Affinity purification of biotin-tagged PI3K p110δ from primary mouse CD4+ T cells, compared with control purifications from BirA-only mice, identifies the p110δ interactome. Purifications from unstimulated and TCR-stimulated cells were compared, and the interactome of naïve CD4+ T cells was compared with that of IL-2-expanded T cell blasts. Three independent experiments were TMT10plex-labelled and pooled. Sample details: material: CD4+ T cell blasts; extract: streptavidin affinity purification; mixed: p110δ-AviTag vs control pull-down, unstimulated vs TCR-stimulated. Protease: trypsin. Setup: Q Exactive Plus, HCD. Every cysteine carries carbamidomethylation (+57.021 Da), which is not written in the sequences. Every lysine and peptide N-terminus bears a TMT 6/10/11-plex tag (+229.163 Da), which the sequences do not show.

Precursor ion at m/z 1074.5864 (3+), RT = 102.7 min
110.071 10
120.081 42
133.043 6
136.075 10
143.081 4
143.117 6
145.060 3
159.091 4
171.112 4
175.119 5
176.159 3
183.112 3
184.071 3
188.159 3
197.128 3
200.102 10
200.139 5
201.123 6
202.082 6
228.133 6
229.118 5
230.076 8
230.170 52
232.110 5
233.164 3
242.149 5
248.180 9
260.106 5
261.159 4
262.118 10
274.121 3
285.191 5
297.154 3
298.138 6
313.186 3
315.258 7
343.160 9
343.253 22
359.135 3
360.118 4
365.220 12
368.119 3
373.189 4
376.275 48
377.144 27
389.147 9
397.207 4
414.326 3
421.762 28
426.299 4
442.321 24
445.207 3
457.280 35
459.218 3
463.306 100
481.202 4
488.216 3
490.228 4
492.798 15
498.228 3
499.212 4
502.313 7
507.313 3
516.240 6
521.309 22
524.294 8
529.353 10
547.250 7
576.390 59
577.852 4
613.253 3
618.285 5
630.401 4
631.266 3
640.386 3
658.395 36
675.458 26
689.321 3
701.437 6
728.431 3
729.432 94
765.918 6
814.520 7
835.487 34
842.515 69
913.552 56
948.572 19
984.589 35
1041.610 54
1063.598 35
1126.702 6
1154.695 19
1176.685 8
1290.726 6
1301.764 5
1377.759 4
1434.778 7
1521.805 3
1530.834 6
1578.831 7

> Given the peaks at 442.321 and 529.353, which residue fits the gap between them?
Gap 87.032: serine (S), residue mass 87.032.

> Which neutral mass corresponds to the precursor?
Taking the proton mass 1.00728 off the m/z and then multiplying by 3 gives 3220.737 Da.

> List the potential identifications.
LVSEAIAAGIFNDLGSGSNIDLCVISK - very strong

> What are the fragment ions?
376.275 y1 +K; 463.306 y2 +S; 576.390 y3 +I; 675.458 y4 +V; 835.487 y5 +C; 948.572 y6 +L; 1063.598 y7 +D; 1176.685 y8 +I; 1290.726 y9 +N; 1377.759 y10 +S; 1434.778 y11 +G; 1521.805 y12 +S; 1578.831 y13 +G; 343.253 b1 +L; 442.321 b2 +V; 529.353 b3 +S; 658.395 b4 +E; 729.432 b5 +A; 842.515 b6 +I; 913.552 b7 +A; 984.589 b8 +A; 1041.610 b9 +G; 1154.695 b10 +I; 1301.764 b11 +F; 1530.834 b13 +ND; 640.386 b4-H2O; 315.258 a1; 414.326 a2; 630.401 a4; 701.437 a5; 814.520 a6; 1126.702 a10; 143.081 int. AA; 143.117 int. GI-CO; 145.060 int. GS; 171.112 int. GI; 183.112 int. IS-H2O; 184.071 int. SN-H2O; 200.102 int. AAG; 200.139 int. NI-CO; 201.123 int. IS; 202.082 int. SN; 228.133 int. NI; 229.118 int. DL; 230.076 int. ND; 232.110 int. CV-CO; 233.164 int. IF-CO; 242.149 int. AGI; 260.106 int. CV; 261.159 int. IF; 262.118 int. FN; 274.121 int. LC; 313.186 int. IAAG; 343.160 int. NDL; 373.189 int. LCV; 377.144 int. FND; 389.147 int. DLC; 488.216 int. DLCV; 490.228 int. IFND; 120.081 F immonium; 133.043 C(cam) immonium; 230.170 tag ion

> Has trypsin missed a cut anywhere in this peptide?
Missed cleavages: none.

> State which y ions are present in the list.
y1, y2, y3, y4, y5, y6, y7, y8, y9, y10, y11, y12 and y13.

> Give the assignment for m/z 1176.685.
m/z 1176.685 = y8; the last 8 residues (IDLCVISK), charge 1+.

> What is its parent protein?
Proteasome subunit beta type-7 (Psmb7, P70195), residues 197 to 223.